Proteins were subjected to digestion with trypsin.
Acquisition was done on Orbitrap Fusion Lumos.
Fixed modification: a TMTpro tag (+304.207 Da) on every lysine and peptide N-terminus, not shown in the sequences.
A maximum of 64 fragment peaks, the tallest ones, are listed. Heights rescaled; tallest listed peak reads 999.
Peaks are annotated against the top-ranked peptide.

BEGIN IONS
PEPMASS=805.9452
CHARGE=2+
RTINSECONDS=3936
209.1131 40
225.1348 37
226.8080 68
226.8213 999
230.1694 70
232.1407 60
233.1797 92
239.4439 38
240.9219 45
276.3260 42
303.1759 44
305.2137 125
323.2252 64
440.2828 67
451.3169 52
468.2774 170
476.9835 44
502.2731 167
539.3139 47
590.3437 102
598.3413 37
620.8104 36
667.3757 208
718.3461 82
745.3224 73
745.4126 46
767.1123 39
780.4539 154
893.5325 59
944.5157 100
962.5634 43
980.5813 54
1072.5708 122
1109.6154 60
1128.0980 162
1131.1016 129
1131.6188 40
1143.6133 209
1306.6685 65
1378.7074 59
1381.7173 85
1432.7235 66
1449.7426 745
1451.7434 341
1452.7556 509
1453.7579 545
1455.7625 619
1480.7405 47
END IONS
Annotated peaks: y2 (303.1759), y4 (502.2731), y6 (718.3461), y8 (944.5157), y9 (1072.5708), y10 (1143.6133), b1 (468.2774), b2 (539.3139), b3 (667.3757), b4 (780.4539), b5 (893.5325), b6 (980.5813), b7 (1109.6154), b6-H2O (962.5634), a1 (440.2828), intact tag (305.2137)
Candidate peptides:
1. YAQLLSEAQQR [99%]
Molecular formula: C64[13C]7H116N18[15N]2O22
Calculated monoisotopic mass: 1609.8749 Da
Measured neutral mass: 1609.876 Da
Order not shown by the fragments: A8-Q9, Q10-R11